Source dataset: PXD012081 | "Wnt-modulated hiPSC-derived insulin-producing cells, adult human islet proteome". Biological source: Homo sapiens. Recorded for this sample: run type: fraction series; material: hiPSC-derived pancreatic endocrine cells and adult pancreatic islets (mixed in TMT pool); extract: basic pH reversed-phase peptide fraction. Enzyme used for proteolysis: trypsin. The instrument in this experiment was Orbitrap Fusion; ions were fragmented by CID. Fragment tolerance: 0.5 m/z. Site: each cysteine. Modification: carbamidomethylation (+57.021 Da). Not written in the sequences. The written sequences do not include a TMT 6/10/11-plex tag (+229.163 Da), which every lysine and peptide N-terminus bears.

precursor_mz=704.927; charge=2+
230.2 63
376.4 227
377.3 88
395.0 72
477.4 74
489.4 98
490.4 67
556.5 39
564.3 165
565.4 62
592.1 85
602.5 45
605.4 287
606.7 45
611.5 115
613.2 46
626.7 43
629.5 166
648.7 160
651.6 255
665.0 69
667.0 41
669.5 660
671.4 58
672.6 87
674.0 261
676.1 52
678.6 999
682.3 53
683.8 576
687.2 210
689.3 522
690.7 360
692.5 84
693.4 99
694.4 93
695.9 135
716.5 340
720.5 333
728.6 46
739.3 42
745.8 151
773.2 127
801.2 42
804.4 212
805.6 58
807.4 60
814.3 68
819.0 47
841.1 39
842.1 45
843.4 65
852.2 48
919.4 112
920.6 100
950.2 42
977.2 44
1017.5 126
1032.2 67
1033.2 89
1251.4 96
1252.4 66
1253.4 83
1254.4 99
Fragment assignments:
376.4 → y1 +K
489.4 → y2 +L
602.5 → y3 +I
689.3 → y4 +S
804.4 → y5 +D
919.4 → y6 +D
605.4 → b3 +FLD
720.5 → b4 +D
807.4 → b5 +S
671.4 → y4-H2O
692.5 → a4
695.9 → precursor-H2O++
Interpretation: FLDDSILK
Chance of being right: 0.99
Formula: C60[13C]8H111N11[15N]2O18
Calculated mass: 1407.8379 Da
Share of listed intensity explained: 24%
Bond coverage: 6 of 7
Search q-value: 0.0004
Protein match: Sacsin (SACS, Q9NZJ4)
Taxon: Homo sapiens
Neutral mass: 1407.839 Da
Order taken from the database: F1-L2